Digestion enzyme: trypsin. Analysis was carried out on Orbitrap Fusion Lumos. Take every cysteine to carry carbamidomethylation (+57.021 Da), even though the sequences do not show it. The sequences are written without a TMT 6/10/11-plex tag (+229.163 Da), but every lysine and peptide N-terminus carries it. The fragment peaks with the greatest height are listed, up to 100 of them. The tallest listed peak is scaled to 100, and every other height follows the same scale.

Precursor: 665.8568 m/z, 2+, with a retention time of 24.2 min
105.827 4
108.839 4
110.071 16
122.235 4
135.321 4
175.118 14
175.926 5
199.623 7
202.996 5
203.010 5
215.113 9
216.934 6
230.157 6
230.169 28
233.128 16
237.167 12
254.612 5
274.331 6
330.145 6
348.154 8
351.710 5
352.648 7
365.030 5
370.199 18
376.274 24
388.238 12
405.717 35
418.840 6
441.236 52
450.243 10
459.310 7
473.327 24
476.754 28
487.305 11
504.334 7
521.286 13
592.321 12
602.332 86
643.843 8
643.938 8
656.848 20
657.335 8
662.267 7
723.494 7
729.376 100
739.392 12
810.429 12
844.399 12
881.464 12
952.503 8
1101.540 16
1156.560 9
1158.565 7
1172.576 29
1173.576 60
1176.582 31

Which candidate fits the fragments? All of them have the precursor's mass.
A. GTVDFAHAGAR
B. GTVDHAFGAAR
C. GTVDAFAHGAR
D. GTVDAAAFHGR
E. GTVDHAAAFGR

Option E, GTVDHAAAFGR.

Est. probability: 99%
Peaks accounted for: 175.118 y1 +R, 450.243 y4 +AFG, 521.286 y5 +A, 592.321 y6 +A, 729.376 y7 +H, 844.399 y8 +D, 388.238 b2 +GT, 487.305 b3 +V, 602.332 b4 +D, 739.392 b5 +H, 370.199 b5^2+, 810.429 b6 +A, 405.717 b6^2+, 881.464 b7 +A, 441.236 b7^2+, 952.503 b8 +A, 476.754 b8^2+, 215.113 y2-17, 459.310 a3, 656.848 prec-18^2+, 657.335 prec-17^2+, 110.071 Imm-H, 230.169 cleaved tag